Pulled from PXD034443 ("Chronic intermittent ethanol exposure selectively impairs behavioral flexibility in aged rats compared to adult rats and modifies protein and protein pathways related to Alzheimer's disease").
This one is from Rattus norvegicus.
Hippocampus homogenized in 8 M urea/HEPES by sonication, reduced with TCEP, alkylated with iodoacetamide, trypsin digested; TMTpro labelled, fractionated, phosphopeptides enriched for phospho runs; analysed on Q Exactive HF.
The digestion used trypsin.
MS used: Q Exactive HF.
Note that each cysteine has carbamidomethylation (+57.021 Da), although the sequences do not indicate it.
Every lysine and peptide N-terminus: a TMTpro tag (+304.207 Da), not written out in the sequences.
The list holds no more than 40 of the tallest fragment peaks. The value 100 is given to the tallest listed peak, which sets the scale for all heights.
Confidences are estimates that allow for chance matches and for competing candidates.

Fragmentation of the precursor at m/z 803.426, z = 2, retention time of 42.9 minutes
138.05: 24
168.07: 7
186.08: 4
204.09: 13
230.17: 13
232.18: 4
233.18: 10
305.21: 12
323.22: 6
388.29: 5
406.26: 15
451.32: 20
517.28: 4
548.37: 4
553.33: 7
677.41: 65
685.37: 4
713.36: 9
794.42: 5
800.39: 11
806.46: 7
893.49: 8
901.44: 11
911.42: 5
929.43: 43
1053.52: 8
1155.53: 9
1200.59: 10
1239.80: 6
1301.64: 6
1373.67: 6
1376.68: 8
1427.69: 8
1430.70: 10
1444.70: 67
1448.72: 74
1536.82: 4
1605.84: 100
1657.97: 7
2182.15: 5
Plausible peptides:
1. TFCSEPEK (firm)
Modified residues: only the fixed ones
Elemental formula: C58[13C]14H114N12[15N]4O22S
Calculated mass: 1604.8365 Da
Matched intensity: 54%
Cleavages seen: 6 of 7
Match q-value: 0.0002
Order not shown by the fragments: P6-E7
Matched peaks: {"whole tag": 305.21, "b(1)": 406.26, "y(1)": 451.32, "b(2)": 553.33, "y(3)": 677.41, "a(3)": 685.37, "b(3)": 713.36, "parent-H2O 2+": 794.42, "b(4)": 800.39, "y(4)": 806.46, "y(5)": 893.49, "a(5)": 901.44, "b(5)-H2O": 911.42, "b(5)": 929.43, "y(6)": 1053.52, "b(7)": 1155.53, "y(7)": 1200.59, "parent": 1605.84}